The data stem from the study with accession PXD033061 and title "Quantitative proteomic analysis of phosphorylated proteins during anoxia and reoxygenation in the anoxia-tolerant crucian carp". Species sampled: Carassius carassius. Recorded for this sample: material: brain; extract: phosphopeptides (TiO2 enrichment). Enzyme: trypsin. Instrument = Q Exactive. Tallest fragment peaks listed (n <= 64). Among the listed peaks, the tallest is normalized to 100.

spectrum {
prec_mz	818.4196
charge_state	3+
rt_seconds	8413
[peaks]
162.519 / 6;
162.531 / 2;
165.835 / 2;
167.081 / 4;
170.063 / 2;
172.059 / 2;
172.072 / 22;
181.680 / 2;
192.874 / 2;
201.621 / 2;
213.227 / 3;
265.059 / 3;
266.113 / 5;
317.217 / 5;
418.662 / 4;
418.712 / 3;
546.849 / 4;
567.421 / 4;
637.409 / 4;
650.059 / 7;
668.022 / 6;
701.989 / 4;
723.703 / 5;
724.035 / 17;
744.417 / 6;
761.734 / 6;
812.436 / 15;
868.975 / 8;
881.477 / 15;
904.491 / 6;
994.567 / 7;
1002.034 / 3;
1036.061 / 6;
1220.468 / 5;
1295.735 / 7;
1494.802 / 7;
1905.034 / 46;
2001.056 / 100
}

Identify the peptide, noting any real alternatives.
  GNLPS[Phospho]PALEAQTTVIHNVVDGIK (confidence 99%)

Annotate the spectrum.
y18 (1905.034) | b2 (172.072) | y8 (881.477) | y15++ (812.436) | y16++ (868.975) | y9 (994.567) | y12 (1295.735) | y14 (1494.802) | y20-H3PO4++ (1036.061) | y17++ (904.491) | y7 (744.417) | y3 (317.217) | y20+++ (723.703) | internal-PS[Phospho] (265.059)